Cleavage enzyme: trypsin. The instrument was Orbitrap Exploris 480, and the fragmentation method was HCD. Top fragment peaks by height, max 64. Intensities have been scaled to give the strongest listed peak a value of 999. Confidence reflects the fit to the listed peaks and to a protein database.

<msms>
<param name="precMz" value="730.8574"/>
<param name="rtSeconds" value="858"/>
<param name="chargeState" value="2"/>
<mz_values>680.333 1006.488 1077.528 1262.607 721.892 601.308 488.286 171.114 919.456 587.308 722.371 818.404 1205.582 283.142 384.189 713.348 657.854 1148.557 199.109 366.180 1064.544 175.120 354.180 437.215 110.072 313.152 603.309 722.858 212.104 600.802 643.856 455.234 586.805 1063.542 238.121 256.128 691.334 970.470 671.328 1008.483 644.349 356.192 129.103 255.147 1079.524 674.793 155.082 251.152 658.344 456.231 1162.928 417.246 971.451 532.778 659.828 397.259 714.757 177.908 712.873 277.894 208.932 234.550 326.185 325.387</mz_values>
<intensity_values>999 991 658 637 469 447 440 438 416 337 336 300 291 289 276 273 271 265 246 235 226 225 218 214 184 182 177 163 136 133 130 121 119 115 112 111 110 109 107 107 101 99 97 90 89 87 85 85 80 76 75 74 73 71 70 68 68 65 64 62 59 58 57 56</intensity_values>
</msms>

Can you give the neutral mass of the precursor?
The m/z less the proton mass (1.00728), all multiplied by 2, is 1459.700 Da.

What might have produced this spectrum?
1) TPGGAASTSQDALER (near certain)

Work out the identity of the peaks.
155.08 = internal PG | 171.11 = a2 | 175.12 = y1 | 199.11 = b2 | 212.10 = internal PGG | 238.12 = b3-H2O | 256.13 = b3 | 283.14 = internal PGGA | 313.15 = b4 | 354.18 = internal PGGAA | 366.18 = b5-H2O | 384.19 = b5 | 417.25 = y3 | 437.22 = b6-H2O | 455.23 = b6 | 488.29 = y4 | 603.31 = y5 | 671.33 = y14-H2O²⁺ | 680.33 = y14²⁺ | 818.40 = y7 | 919.46 = y8 | 1006.49 = y9 | 1077.53 = y10 | 1148.56 = y11 | 1205.58 = y12 | 1262.61 = y13